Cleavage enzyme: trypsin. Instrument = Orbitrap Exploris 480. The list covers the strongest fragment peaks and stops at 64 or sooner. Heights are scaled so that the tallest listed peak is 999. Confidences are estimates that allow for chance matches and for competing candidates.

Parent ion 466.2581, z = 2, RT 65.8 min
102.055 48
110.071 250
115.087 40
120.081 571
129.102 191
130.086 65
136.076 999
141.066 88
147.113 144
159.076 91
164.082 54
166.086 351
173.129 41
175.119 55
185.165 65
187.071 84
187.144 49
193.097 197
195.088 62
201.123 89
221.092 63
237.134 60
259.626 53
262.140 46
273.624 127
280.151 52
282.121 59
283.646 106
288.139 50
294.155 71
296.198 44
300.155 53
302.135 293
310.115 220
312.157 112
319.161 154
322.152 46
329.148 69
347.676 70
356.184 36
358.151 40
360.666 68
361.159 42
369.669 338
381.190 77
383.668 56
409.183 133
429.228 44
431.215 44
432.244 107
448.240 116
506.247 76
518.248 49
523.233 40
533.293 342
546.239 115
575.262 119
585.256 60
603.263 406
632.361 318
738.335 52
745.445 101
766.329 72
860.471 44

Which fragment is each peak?
147.113 (y1); 262.140 (y2); 319.161 (y3); 432.244 (y4); 533.293 (y5); 632.361 (y6); 745.445 (y7); 860.471 (y8); 187.071 (b2); 300.155 (b3); 129.102 (y1-H2O); 130.086 (y1-NH3); 302.135 (y3-NH3); 159.076 (a2)

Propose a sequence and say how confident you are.
ADIVTIGDK
Probability: 99%

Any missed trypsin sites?
Zero.

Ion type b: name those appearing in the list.
b2 and b3.

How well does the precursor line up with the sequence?
The m/z calculates to 466.2584, so the error is -0.6 ppm.

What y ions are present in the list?
y1, y2, y3, y4, y5, y6, y7 and y8.